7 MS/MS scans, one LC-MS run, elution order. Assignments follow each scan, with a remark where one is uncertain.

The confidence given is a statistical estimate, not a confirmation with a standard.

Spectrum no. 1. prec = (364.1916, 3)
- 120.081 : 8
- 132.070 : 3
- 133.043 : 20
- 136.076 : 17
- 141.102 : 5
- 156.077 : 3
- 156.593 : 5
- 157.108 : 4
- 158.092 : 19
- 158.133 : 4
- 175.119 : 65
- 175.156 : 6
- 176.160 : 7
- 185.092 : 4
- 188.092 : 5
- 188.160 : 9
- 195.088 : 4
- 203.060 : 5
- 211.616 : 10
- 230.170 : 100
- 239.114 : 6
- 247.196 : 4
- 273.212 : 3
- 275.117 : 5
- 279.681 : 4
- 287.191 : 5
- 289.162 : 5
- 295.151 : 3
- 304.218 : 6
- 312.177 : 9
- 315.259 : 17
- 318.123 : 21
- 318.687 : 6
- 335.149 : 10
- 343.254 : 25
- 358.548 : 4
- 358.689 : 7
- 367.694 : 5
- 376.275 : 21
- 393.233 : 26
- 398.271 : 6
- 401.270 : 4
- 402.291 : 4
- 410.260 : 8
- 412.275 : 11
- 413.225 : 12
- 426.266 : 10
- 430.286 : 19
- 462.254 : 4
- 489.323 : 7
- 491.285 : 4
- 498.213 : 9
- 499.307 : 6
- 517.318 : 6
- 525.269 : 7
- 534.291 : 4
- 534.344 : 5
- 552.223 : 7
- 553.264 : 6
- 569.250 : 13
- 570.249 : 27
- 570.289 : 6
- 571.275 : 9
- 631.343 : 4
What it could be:
1. [TMT6plex]-ISSC[Carbamidomethyl]THR selected as M+1 (confidence 0.90)
PTMs: a TMT 6/10/11-plex tag on the N-terminus and carbamidomethylation on C4
Protein's organism: Mus musculus
Assigned peaks:
- 120.081 : 8 none
- 132.070 : 3 none
- 133.043 : 20 C(cam) immonium
- 136.076 : 17 none
- 141.102 : 5 none
- 156.077 : 3 none
- 156.593 : 5 y2++
- 157.108 : 4 y1-H2O
- 158.092 : 19 y1-NH3
- 158.133 : 4 none
- 175.119 : 65 y1
- 175.156 : 6 none
- 176.160 : 7 none
- 185.092 : 4 none
- 188.092 : 5 none
- 188.160 : 9 none
- 195.088 : 4 none
- 203.060 : 5 none
- 211.616 : 10 none
- 230.170 : 100 tag ion
- 239.114 : 6 none
- 247.196 : 4 none
- 273.212 : 3 none
- 275.117 : 5 none
- 279.681 : 4 none
- 287.191 : 5 none
- 289.162 : 5 none
- 295.151 : 3 y2-NH3
- 304.218 : 6 none
- 312.177 : 9 y2
- 315.259 : 17 a1
- 318.123 : 21 none
- 318.687 : 6 none
- 335.149 : 10 none
- 343.254 : 25 b1
- 358.548 : 4 none
- 358.689 : 7 none
- 367.694 : 5 none
- 376.275 : 21 none
- 393.233 : 26 none
- 398.271 : 6 none
- 401.270 : 4 none
- 402.291 : 4 a2
- 410.260 : 8 none
- 412.275 : 11 b2-H2O
- 413.225 : 12 y3
- 426.266 : 10 none
- 430.286 : 19 b2
- 462.254 : 4 none
- 489.323 : 7 a3
- 491.285 : 4 none
- 498.213 : 9 none
- 499.307 : 6 b3-H2O
- 517.318 : 6 b3
- 525.269 : 7 none
- 534.291 : 4 none
- 534.344 : 5 none
- 552.223 : 7 none
- 553.264 : 6 none
- 569.250 : 13 none
- 570.249 : 27 none
- 570.289 : 6 none
- 571.275 : 9 none
- 631.343 : 4 none

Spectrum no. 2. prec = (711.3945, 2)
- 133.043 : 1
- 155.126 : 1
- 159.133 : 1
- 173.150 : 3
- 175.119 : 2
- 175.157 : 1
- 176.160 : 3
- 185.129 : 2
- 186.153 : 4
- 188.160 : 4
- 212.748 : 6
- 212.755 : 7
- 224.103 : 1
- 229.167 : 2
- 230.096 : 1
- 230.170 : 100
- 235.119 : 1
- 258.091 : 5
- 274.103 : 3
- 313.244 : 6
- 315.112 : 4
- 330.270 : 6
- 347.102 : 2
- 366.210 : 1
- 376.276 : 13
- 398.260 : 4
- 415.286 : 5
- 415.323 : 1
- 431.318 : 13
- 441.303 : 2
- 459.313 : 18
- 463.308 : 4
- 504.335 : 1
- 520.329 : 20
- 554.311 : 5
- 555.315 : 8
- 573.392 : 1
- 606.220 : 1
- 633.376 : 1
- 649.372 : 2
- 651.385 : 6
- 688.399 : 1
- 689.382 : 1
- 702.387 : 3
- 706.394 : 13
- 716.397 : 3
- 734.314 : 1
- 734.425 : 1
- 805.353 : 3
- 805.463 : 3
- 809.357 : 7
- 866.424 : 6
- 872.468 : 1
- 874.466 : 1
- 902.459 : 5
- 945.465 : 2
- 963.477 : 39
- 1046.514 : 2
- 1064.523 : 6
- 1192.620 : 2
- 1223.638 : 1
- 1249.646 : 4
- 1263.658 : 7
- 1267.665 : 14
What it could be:
1. K[TMT6plex]TPC[Carbamidomethyl]GEGSK[TMT6plex] (confidence 0.75)
2. [TMT6plex]-KTPC[Carbamidomethyl]GEGSK[TMT6plex] (confidence 0.25)
The fragments leave the site open.
Protein's organism: Mus musculus
Assigned peaks, assuming the first:
- 133.043 : 1 C(cam) immonium
- 155.126 : 1 none
- 159.133 : 1 none
- 173.150 : 3 none
- 175.119 : 2 none
- 175.157 : 1 none
- 176.160 : 3 none
- 185.129 : 2 none
- 186.153 : 4 none
- 188.160 : 4 none
- 212.748 : 6 none
- 212.755 : 7 none
- 224.103 : 1 none
- 229.167 : 2 none
- 230.096 : 1 none
- 230.170 : 100 tag ion
- 235.119 : 1 none
- 258.091 : 5 none
- 274.103 : 3 internal-EGS
- 313.244 : 6 none
- 315.112 : 4 internal-PC[Carbamidomethyl]G
- 330.270 : 6 a1
- 347.102 : 2 internal-C[Carbamidomethyl]GE
- 366.210 : 1 none
- 376.276 : 13 y1
- 398.260 : 4 none
- 415.286 : 5 none
- 415.323 : 1 none
- 431.318 : 13 a2
- 441.303 : 2 b2-H2O
- 459.313 : 18 b2
- 463.308 : 4 y2
- 504.335 : 1 none
- 520.329 : 20 y3
- 554.311 : 5 none
- 555.315 : 8 none
- 573.392 : 1 none
- 606.220 : 1 none
- 633.376 : 1 none
- 649.372 : 2 y4
- 651.385 : 6 none
- 688.399 : 1 a4
- 689.382 : 1 none
- 702.387 : 3 precursor-H2O++
- 706.394 : 13 y5
- 716.397 : 3 b4
- 734.314 : 1 none
- 734.425 : 1 none
- 805.353 : 3 none
- 805.463 : 3 none
- 809.357 : 7 none
- 866.424 : 6 y6
- 872.468 : 1 none
- 874.466 : 1 a6
- 902.459 : 5 b6
- 945.465 : 2 y7-H2O
- 963.477 : 39 y7
- 1046.514 : 2 b8
- 1064.523 : 6 y8
- 1192.620 : 2 none
- 1223.638 : 1 none
- 1249.646 : 4 none
- 1263.658 : 7 none
- 1267.665 : 14 none

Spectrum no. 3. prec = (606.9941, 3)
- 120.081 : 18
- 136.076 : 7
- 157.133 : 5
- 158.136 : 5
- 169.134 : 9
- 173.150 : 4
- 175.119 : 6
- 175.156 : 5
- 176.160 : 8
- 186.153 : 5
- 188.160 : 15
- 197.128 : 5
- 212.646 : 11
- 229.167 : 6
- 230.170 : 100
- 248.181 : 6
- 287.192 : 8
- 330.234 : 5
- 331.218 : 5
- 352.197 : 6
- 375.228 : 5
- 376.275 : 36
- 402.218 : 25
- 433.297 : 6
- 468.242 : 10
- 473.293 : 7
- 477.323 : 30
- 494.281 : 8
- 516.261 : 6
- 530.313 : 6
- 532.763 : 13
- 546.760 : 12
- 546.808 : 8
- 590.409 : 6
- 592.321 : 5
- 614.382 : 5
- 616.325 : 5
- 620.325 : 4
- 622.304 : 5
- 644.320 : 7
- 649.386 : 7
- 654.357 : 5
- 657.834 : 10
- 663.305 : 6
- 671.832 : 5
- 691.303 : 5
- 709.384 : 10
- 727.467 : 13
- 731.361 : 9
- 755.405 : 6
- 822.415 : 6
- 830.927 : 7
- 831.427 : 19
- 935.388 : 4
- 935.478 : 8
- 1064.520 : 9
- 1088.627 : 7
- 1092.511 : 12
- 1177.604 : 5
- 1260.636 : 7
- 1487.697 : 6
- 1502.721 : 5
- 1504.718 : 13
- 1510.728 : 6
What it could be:
1. [TMT6plex]-GDNQSPIELHTK[TMT6plex] and a sodium ion in place of a proton (+21.982 Da), position not fixed by the fragments (confidence 0.90)
Protein's organism: Mus musculus
Assigned peaks:
- 120.081 : 18 none
- 136.076 : 7 none
- 157.133 : 5 none
- 158.136 : 5 none
- 169.134 : 9 none
- 173.150 : 4 none
- 175.119 : 6 none
- 175.156 : 5 none
- 176.160 : 8 none
- 186.153 : 5 none
- 188.160 : 15 none
- 197.128 : 5 none
- 212.646 : 11 none
- 229.167 : 6 none
- 230.170 : 100 tag ion
- 248.181 : 6 none
- 287.192 : 8 b1
- 330.234 : 5 none
- 331.218 : 5 none
- 352.197 : 6 internal-LHT
- 375.228 : 5 none
- 376.275 : 36 y1
- 402.218 : 25 b2
- 433.297 : 6 none
- 468.242 : 10 none
- 473.293 : 7 none
- 477.323 : 30 y2
- 494.281 : 8 none
- 516.261 : 6 b3
- 530.313 : 6 none
- 532.763 : 13 none
- 546.760 : 12 none
- 546.808 : 8 none
- 590.409 : 6 none
- 592.321 : 5 none
- 614.382 : 5 y3
- 616.325 : 5 a4
- 620.325 : 4 none
- 622.304 : 5 none
- 644.320 : 7 b4
- 649.386 : 7 none
- 654.357 : 5 none
- 657.834 : 10 none
- 663.305 : 6 none
- 671.832 : 5 b10++
- 691.303 : 5 none
- 709.384 : 10 y10++
- 727.467 : 13 y4
- 731.361 : 9 none
- 755.405 : 6 none
- 822.415 : 6 none
- 830.927 : 7 none
- 831.427 : 19 none
- 935.388 : 4 none
- 935.478 : 8 none
- 1064.520 : 9 a8
- 1088.627 : 7 y7
- 1092.511 : 12 b8
- 1177.604 : 5 none
- 1260.636 : 7 none
- 1487.697 : 6 none
- 1502.721 : 5 none
- 1504.718 : 13 none
- 1510.728 : 6 none

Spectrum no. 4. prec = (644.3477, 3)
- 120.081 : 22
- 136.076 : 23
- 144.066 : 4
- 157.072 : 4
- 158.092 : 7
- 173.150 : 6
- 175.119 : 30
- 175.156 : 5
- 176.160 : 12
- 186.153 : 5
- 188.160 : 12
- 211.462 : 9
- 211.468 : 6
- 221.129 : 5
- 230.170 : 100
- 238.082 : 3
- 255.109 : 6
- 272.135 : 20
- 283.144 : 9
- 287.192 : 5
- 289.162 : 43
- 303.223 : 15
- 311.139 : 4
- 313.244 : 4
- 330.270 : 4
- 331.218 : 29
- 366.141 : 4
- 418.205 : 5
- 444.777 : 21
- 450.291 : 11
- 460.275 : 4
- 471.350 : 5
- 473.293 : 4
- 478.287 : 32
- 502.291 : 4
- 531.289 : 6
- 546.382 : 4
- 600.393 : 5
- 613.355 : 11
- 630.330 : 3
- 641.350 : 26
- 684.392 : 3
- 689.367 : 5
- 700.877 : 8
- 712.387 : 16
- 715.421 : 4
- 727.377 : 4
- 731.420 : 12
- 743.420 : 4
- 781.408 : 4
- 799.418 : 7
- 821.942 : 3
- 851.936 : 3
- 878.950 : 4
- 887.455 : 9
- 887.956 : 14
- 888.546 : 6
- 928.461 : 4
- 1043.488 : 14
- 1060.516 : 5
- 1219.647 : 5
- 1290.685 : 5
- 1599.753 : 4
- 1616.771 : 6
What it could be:
1. [TMT6plex]-TFYASEDK[TMT6plex]LENR (confidence 0.99)
PTMs: a TMT 6/10/11-plex tag on the N-terminus and a TMT 6/10/11-plex tag on K8
Assigned peaks:
- 120.081 : 22 F immonium
- 136.076 : 23 Y immonium
- 144.066 : 4 none
- 157.072 : 4 none
- 158.092 : 7 y1-NH3
- 173.150 : 6 none
- 175.119 : 30 y1
- 175.156 : 5 none
- 176.160 : 12 none
- 186.153 : 5 none
- 188.160 : 12 none
- 211.462 : 9 none
- 211.468 : 6 none
- 221.129 : 5 none
- 230.170 : 100 tag ion
- 238.082 : 3 none
- 255.109 : 6 none
- 272.135 : 20 y2-NH3
- 283.144 : 9 internal-FY-CO
- 287.192 : 5 none
- 289.162 : 43 y2
- 303.223 : 15 a1
- 311.139 : 4 internal-FY
- 313.244 : 4 none
- 330.270 : 4 none
- 331.218 : 29 b1
- 366.141 : 4 none
- 418.205 : 5 y3
- 444.777 : 21 y5++
- 450.291 : 11 a2
- 460.275 : 4 b2-H2O
- 471.350 : 5 internal-K[TMT6plex]L
- 473.293 : 4 internal-DK[TMT6plex]
- 478.287 : 32 b2
- 502.291 : 4 y6++
- 531.289 : 6 y4
- 546.382 : 4 none
- 600.393 : 5 internal-K[TMT6plex]LE
- 613.355 : 11 a3
- 630.330 : 3 none
- 641.350 : 26 b3
- 684.392 : 3 a4
- 689.367 : 5 internal-SEDK[TMT6plex]
- 700.877 : 8 b8++
- 712.387 : 16 b4
- 715.421 : 4 internal-EDK[TMT6plex]L
- 727.377 : 4 y10++
- 731.420 : 12 none
- 743.420 : 4 none
- 781.408 : 4 b5-H2O
- 799.418 : 7 b5
- 821.942 : 3 b10++
- 851.936 : 3 none
- 878.950 : 4 none
- 887.455 : 9 none
- 887.956 : 14 none
- 888.546 : 6 y5
- 928.461 : 4 b6
- 1043.488 : 14 b7
- 1060.516 : 5 none
- 1219.647 : 5 y8
- 1290.685 : 5 y9
- 1599.753 : 4 none
- 1616.771 : 6 none

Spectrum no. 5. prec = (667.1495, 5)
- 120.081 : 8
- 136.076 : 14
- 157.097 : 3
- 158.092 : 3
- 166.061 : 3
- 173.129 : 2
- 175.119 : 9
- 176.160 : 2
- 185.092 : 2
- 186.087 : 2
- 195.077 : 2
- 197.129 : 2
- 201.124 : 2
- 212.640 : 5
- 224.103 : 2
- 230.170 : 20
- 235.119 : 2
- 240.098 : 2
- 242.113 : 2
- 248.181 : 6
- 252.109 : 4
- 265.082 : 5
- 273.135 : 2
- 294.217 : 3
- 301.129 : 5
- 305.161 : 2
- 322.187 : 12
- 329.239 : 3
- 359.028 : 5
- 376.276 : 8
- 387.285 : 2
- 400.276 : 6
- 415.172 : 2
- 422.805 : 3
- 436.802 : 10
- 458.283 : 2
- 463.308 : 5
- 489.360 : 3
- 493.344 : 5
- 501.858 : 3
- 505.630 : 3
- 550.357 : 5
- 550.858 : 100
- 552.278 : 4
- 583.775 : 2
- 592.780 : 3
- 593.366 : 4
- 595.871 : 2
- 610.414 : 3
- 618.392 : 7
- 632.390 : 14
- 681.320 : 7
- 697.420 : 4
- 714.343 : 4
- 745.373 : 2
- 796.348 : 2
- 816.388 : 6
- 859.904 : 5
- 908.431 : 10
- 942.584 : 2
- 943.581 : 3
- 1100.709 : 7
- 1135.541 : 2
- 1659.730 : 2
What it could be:
1. [TMT6plex]-K[TMT6plex]LTALDYHNPSGFNC[Carbamidomethyl]K[TMT6plex]DETEFR selected as M+2 (confidence 0.90)
2. [TMT6plex]-K[TMT6plex]LTALDYHN[Deamidated]PSGFNC[Carbamidomethyl]K[TMT6plex]DETEFR selected as M+1 (confidence 0.10)
A deamidated peptide is hard to tell from a heavier isotope of the unmodified one.
PTMs: a TMT 6/10/11-plex tag on the N-terminus, a TMT 6/10/11-plex tag on K1, carbamidomethylation on C15 and a TMT 6/10/11-plex tag on K16
Protein's organism: Mus musculus
Assigned peaks, assuming the first:
- 120.081 : 8 F immonium
- 136.076 : 14 Y immonium
- 157.097 : 3 internal-PS-CO
- 158.092 : 3 y1-NH3
- 166.061 : 3 none
- 173.129 : 2 none
- 175.119 : 9 y1
- 176.160 : 2 none
- 185.092 : 2 internal-PS
- 186.087 : 2 none
- 195.077 : 2 none
- 197.129 : 2 none
- 201.124 : 2 none
- 212.640 : 5 none
- 224.103 : 2 internal-PSG-H2O
- 230.170 : 20 tag ion
- 235.119 : 2 none
- 240.098 : 2 none
- 242.113 : 2 internal-PSG
- 248.181 : 6 none
- 252.109 : 4 internal-HN
- 265.082 : 5 none
- 273.135 : 2 internal-YH-CO
- 294.217 : 3 b1++
- 301.129 : 5 internal-YH
- 305.161 : 2 y2-NH3
- 322.187 : 12 y2
- 329.239 : 3 none
- 359.028 : 5 none
- 376.276 : 8 none
- 387.285 : 2 none
- 400.276 : 6 none
- 415.172 : 2 internal-YHN
- 422.805 : 3 none
- 436.802 : 10 b4++
- 458.283 : 2 none
- 463.308 : 5 none
- 489.360 : 3 none
- 493.344 : 5 b5++
- 501.858 : 3 none
- 505.630 : 3 b9+++
- 550.357 : 5 none
- 550.858 : 100 b6++
- 552.278 : 4 y4
- 583.775 : 2 none
- 592.780 : 3 none
- 593.366 : 4 none
- 595.871 : 2 none
- 610.414 : 3 none
- 618.392 : 7 none
- 632.390 : 14 b7++
- 681.320 : 7 y5
- 697.420 : 4 none
- 714.343 : 4 y9++
- 745.373 : 2 none
- 796.348 : 2 y6
- 816.388 : 6 y11++
- 859.904 : 5 y12++
- 908.431 : 10 y13++
- 942.584 : 2 none
- 943.581 : 3 none
- 1100.709 : 7 b6
- 1135.541 : 2 none
- 1659.730 : 2 none

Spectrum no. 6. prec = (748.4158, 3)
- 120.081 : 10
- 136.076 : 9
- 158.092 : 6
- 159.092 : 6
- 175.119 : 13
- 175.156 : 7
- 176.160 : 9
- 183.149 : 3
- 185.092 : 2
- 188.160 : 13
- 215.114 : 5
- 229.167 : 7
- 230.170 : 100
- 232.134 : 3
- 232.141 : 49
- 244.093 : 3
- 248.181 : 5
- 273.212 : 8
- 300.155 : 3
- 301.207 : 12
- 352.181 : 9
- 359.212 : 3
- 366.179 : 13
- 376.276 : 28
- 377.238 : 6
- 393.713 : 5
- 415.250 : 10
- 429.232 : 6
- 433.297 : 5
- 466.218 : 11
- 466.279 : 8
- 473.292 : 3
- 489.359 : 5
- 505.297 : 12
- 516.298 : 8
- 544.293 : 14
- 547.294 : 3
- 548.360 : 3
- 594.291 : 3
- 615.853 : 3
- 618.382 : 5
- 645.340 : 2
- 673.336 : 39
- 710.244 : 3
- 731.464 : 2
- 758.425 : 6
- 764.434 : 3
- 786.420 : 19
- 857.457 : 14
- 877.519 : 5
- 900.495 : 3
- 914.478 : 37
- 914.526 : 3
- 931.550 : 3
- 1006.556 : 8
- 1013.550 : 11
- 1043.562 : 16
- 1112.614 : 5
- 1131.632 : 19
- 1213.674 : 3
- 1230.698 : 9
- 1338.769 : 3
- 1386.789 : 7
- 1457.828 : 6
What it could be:
1. [TMT6plex]-ANEELAGVVAEVQK[TMT6plex]N[Deamidated]GR (confidence 0.99)
PTMs: a TMT 6/10/11-plex tag on the N-terminus, a TMT 6/10/11-plex tag on K14 and deamidation on N15
Protein's organism: Mus musculus
Assigned peaks:
- 120.081 : 10 none
- 136.076 : 9 none
- 158.092 : 6 y1-NH3
- 159.092 : 6 none
- 175.119 : 13 y1
- 175.156 : 7 none
- 176.160 : 9 none
- 183.149 : 3 none
- 185.092 : 2 none
- 188.160 : 13 none
- 215.114 : 5 y2-NH3
- 229.167 : 7 none
- 230.170 : 100 tag ion
- 232.134 : 3 none
- 232.141 : 49 y2
- 244.093 : 3 internal-NE
- 248.181 : 5 none
- 273.212 : 8 a1
- 300.155 : 3 internal-VAE
- 301.207 : 12 b1
- 352.181 : 9 none
- 359.212 : 3 none
- 366.179 : 13 none
- 376.276 : 28 none
- 377.238 : 6 none
- 393.713 : 5 none
- 415.250 : 10 b2
- 429.232 : 6 none
- 433.297 : 5 none
- 466.218 : 11 none
- 466.279 : 8 y6++
- 473.292 : 3 internal-K[TMT6plex]N[Deamidated]
- 489.359 : 5 none
- 505.297 : 12 none
- 516.298 : 8 a3
- 544.293 : 14 b3
- 547.294 : 3 none
- 548.360 : 3 none
- 594.291 : 3 none
- 615.853 : 3 y9++
- 618.382 : 5 none
- 645.340 : 2 a4
- 673.336 : 39 b4
- 710.244 : 3 none
- 731.464 : 2 none
- 758.425 : 6 a5
- 764.434 : 3 none
- 786.420 : 19 b5
- 857.457 : 14 b6
- 877.519 : 5 none
- 900.495 : 3 none
- 914.478 : 37 b7
- 914.526 : 3 y6-NH3
- 931.550 : 3 y6
- 1006.556 : 8 b15++
- 1013.550 : 11 b8
- 1043.562 : 16 y7-NH3
- 1112.614 : 5 b9
- 1131.632 : 19 y8
- 1213.674 : 3 y9-NH3
- 1230.698 : 9 y9
- 1338.769 : 3 none
- 1386.789 : 7 y11
- 1457.828 : 6 y12

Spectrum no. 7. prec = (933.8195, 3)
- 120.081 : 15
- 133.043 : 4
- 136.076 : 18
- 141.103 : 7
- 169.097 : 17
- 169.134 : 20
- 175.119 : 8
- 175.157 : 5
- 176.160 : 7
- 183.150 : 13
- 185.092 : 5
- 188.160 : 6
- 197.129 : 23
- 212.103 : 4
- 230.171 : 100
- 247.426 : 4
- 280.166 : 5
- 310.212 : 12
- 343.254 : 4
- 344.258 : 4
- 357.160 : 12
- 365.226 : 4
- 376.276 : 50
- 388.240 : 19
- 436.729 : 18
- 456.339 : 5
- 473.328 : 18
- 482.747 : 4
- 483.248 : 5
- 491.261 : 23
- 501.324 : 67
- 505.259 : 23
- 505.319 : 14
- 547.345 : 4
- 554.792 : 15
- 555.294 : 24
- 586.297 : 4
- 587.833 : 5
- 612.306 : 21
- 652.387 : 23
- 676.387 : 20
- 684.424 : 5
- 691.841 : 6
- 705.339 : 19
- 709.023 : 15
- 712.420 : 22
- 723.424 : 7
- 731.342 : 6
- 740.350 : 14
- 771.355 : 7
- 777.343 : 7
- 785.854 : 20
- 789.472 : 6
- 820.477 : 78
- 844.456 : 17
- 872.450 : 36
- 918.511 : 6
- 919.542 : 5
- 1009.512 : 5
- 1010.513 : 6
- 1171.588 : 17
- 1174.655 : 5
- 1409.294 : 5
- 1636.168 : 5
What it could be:
1. [TMT6plex]-GTLPNC[Carbamidomethyl]HVDGEC[Carbamidomethyl]PVLVPAFEK[TMT6plex] selected as M+2 (confidence 0.99)
PTMs: a TMT 6/10/11-plex tag on the N-terminus, carbamidomethylation on C6, carbamidomethylation on C12 and a TMT 6/10/11-plex tag on K21
Protein's organism: Mus musculus
Assigned peaks:
- 120.081 : 15 F immonium
- 133.043 : 4 C(cam) immonium
- 136.076 : 18 none
- 141.103 : 7 internal-PA-CO
- 169.097 : 17 internal-PA
- 169.134 : 20 internal-PV-CO
- 175.119 : 8 none
- 175.157 : 5 none
- 176.160 : 7 none
- 183.150 : 13 none
- 185.092 : 5 none
- 188.160 : 6 none
- 197.129 : 23 internal-PV
- 212.103 : 4 internal-PN
- 230.171 : 100 tag ion
- 247.426 : 4 none
- 280.166 : 5 none
- 310.212 : 12 internal-PVL
- 343.254 : 4 none
- 344.258 : 4 none
- 357.160 : 12 internal-C[Carbamidomethyl]PV
- 365.226 : 4 none
- 376.276 : 50 y1
- 388.240 : 19 b2
- 436.729 : 18 none
- 456.339 : 5 none
- 473.328 : 18 a3
- 482.747 : 4 none
- 483.248 : 5 none
- 491.261 : 23 none
- 501.324 : 67 b3
- 505.259 : 23 b7++
- 505.319 : 14 y2
- 547.345 : 4 none
- 554.792 : 15 b8++
- 555.294 : 24 b8++ M+1
- 586.297 : 4 none
- 587.833 : 5 none
- 612.306 : 21 b9++
- 652.387 : 23 y3
- 676.387 : 20 none
- 684.424 : 5 a5
- 691.841 : 6 none
- 705.339 : 19 b11++
- 709.023 : 15 none
- 712.420 : 22 b5
- 723.424 : 7 y4
- 731.342 : 6 none
- 740.350 : 14 none
- 771.355 : 7 none
- 777.343 : 7 none
- 785.854 : 20 none
- 789.472 : 6 none
- 820.477 : 78 y5
- 844.456 : 17 a6
- 872.450 : 36 b6
- 918.511 : 6 none
- 919.542 : 5 y6
- 1009.512 : 5 b7
- 1010.513 : 6 b7 M+1
- 1171.588 : 17 none
- 1174.655 : 5 none
- 1409.294 : 5 none
- 1636.168 : 5 none

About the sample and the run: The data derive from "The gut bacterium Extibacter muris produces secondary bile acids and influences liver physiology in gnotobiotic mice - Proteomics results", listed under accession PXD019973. The sample derives from Mus musculus. Sample conditions: material: liver. Protein digestion was performed with trypsin. Which instrument? Q Exactive HF.